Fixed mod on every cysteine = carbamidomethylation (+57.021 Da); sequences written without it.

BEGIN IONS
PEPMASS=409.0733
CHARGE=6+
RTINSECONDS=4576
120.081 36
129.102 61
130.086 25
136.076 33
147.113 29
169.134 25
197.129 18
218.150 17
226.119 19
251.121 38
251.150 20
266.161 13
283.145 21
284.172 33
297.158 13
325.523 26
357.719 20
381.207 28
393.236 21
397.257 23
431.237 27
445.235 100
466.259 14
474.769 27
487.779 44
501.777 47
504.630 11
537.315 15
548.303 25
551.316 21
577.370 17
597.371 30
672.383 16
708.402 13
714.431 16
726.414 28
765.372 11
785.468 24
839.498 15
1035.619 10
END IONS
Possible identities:
1. ADRVYRQLVANKPVLESLLHK | 99%
Formula: C110H185N33O30
Monoisotopic mass: 2448.3965 Da
Error: -0.2 ppm
Share of listed intensity explained: 57%
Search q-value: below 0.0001
Organism: Trichoplusia ni
Neutral mass: 2448.396 Da
Order not fixed by the main ion series: A1-R6, A10-K12, P13-V14, S17-L18
Fragment ions: 445.235 [b7(2+)]; 129.102 [y1-18]; 501.777 [b8(2+)]; 136.076 [immonium Y]; 284.172 [y2]; 597.371 [y5]; 147.113 [y1]; 726.414 [y6]; 381.207 [b6(2+)]; 130.086 [y1-17]; 169.134 [PV-28 internal]; 397.257 [y3]; 551.316 [b9(2+)]; 251.150 [LH internal]; 197.129 [PV internal]; 839.498 [y7]; 297.158 [b7(3+)]; 708.402 [y6-18]; 266.161 [y2-18]; 1035.619 [y9]

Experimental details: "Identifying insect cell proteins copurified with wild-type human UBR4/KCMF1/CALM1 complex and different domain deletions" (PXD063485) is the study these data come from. The sample originates from Trichoplusia ni. Conditions of this sample: strain: High Five cells; material: purified recombinant human UBR4/KCMF1/CALM1 complex with copurified insect proteins; extract: HisTrap affinity and size-exclusion purification. Digested with trypsin. The spectra come from Orbitrap Exploris 480, and fragmentation was by HCD.